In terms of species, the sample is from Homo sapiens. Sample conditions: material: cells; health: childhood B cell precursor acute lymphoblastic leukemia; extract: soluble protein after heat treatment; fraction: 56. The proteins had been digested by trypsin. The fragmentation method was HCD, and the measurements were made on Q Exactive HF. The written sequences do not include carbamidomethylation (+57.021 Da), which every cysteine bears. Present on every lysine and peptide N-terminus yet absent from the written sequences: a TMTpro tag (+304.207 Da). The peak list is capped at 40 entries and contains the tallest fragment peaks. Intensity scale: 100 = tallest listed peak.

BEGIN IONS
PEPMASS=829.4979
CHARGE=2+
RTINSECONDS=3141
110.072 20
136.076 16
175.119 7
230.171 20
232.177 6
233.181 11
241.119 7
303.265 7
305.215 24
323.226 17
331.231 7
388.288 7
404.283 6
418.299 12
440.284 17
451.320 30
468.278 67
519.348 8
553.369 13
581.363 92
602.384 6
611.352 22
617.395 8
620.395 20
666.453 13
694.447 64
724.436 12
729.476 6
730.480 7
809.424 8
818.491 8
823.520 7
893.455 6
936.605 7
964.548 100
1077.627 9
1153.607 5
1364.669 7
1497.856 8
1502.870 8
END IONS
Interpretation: YLIPE(me)LCK [90%]
Mods: methylation on E5; Share of listed intensity explained: 67%; Backbone bonds with an ion: 6 of 7; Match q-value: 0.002; From protein: Methylthioribulose-1-phosphate dehydratase (APIP, Q96GX9); Protein positions: 26-33; Species: Homo sapiens; Order not fixed by the main ion series: P4-E5
Assignments:
mz,ion
136.076,immonium Y
241.119,int(PE(me))
305.215,whole tag
440.284,a1
451.320,y1
468.278,b1
553.369,a2
581.363,b2
611.352,y2
666.453,a3
694.447,b3
724.436,y3
964.548,y5
1077.627,y6